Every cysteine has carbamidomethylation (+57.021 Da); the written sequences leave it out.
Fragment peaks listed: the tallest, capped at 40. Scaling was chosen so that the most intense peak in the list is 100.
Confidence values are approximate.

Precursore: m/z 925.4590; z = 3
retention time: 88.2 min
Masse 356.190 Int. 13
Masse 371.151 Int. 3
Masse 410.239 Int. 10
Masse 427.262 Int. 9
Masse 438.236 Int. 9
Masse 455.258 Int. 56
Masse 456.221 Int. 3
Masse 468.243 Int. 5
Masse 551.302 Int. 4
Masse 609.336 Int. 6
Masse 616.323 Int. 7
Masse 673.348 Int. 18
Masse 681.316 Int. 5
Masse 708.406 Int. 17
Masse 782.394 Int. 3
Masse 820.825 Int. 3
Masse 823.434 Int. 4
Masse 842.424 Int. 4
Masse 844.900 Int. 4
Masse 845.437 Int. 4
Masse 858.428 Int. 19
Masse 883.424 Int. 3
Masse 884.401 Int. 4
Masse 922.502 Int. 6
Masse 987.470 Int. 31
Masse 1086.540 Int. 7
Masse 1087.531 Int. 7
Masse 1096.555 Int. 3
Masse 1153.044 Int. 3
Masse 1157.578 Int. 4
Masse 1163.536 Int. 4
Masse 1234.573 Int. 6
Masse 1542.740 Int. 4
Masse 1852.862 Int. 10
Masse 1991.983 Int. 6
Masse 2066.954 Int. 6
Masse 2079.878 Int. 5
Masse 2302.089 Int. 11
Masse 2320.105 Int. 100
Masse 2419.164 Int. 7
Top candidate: GGIQVPGVDVSSFLGGM(ox)AVEGQGPSLDGK
Confidence: 0.99
Modified residues: oxidation on M17
Monoisotopic mass: 2773.3593 Da
Bonds covered: 15 of 28
Protein's organism: Bos taurus
Precursor neutral mass: 2773.355 Da
Order not fixed by the main ion series: G1-Q4, P6-G7, F13-G15, G16-M17, G21-Q22, P24-K29
Annotation: b4 = 356.190, a5 = 427.262, b5-NH3 = 438.236, b5 = 455.258, PGVDV internal = 468.243, b7 = 609.336, y6 = 616.323, y7 = 673.348, y14++ = 681.316, b8 = 708.406, b9 = 823.434, y9 = 858.428, y18++ = 883.424, b10 = 922.502, y10 = 987.470, y11 = 1086.540, b12 = 1096.555, y12 = 1157.578, y19 = 1852.862, y21 = 2066.954, y24-H2O = 2302.089, y24 = 2320.105, y25 = 2419.164

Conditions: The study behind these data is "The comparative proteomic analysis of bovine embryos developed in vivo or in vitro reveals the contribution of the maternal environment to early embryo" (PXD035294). The sample under study is from Bos taurus. The study compares the proteome of bovine embryos developed in vivo (recovered from superovulated, inseminated donors) with embryos produced in vitro, to assess the maternal contribution to early development. Pools of 4 grade-1 embryos at five stages (4-6 cell, 8-12 cell, morula, compact morula, blastocyst) were analysed by label-free quantitative nanoLC-MS/MS, with 3-4 pools per origin and stage. Sample details: material: pool of 4 embryos; time: blastocyst. The enzyme used for digestion was trypsin. Instrument: timsTOF.